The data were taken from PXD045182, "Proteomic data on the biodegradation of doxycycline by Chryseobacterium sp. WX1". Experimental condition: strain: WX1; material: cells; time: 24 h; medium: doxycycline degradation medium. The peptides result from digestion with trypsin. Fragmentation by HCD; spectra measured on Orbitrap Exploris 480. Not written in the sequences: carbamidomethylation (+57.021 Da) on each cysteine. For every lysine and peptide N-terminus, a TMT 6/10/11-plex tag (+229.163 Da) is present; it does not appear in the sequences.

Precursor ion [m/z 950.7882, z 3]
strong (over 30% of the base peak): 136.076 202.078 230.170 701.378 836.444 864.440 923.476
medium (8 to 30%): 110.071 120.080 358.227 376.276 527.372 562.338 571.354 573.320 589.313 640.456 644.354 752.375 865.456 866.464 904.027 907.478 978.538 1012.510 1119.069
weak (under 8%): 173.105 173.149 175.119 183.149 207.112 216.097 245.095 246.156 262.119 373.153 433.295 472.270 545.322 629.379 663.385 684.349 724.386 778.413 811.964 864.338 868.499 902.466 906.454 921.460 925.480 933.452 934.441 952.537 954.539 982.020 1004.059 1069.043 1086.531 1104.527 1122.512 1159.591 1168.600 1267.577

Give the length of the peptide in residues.
21 residues.

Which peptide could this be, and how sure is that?
TIANGTDDSYFNYFSFDTGEK
Certainty: 99%

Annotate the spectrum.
{"Imm-F": 120.080, "Imm-Y": 136.076, "intact tag": 230.170, "y1": 376.276, "y3": 562.338, "b4": 629.379, "y4": 663.385, "y5": 778.413, "b7": 902.466, "y6-18": 907.478, "y6": 925.480, "y7": 1012.510, "b9-18": 1086.531, "b9": 1104.527, "y8": 1159.591}

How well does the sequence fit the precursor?
Error in ppm: -0.3 (calculated m/z 950.7885).

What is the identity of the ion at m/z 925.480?
m/z 925.480 corresponds to y6, i.e. the last 6 residues (FDTGEK), charge 1+.